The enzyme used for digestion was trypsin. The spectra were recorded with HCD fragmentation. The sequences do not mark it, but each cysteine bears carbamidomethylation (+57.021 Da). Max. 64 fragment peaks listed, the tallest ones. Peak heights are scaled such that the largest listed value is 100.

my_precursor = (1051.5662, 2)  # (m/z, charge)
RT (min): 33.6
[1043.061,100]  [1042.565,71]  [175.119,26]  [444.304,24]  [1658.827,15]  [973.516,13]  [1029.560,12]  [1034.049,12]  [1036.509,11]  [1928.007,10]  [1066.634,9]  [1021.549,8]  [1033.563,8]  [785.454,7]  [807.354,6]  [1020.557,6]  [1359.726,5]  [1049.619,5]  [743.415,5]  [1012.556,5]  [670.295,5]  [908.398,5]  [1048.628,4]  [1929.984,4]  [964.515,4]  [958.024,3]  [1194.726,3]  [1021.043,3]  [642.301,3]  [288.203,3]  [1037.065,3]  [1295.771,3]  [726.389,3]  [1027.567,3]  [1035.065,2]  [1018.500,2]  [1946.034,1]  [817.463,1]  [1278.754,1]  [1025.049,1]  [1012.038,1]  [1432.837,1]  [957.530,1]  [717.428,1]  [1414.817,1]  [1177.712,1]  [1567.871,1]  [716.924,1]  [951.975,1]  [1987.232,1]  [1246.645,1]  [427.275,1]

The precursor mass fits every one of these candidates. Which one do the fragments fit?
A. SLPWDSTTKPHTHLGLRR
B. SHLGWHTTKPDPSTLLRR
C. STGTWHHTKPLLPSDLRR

Choose C, STGTWHHTKPLLPSDLRR. b and y ions with a match: 5 for A, 6 for B and 19 for C.

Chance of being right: 0.99
Fragment matches: y1+ (175.119); y3-NH3+ (427.275); y3+ (444.304); a6+ (642.301); b6+ (670.295); y12++ (716.924); y12++ isotope (717.428); y6-NH3+ (726.389); y6+ (743.415); y13++ (785.454); b7+ (807.354); b8+ (908.398); y16++ (957.530); b17++ (964.515); b9-H2O+ (1018.500); b9+ (1036.509); precursor-H2O++ (1042.565); precursor-NH3++ (1043.061); y9-H2O+ (1048.628); y9-NH3+ (1049.619); y9+ (1066.634); y10-NH3+ (1177.712); y10+ (1194.726); b11+ (1246.645); y11-NH3+ (1278.754); y11+ (1295.771); b12+ (1359.726); y12-H2O+ (1414.817); y12+ (1432.837); b15+ (1658.827); b17+ (1928.007)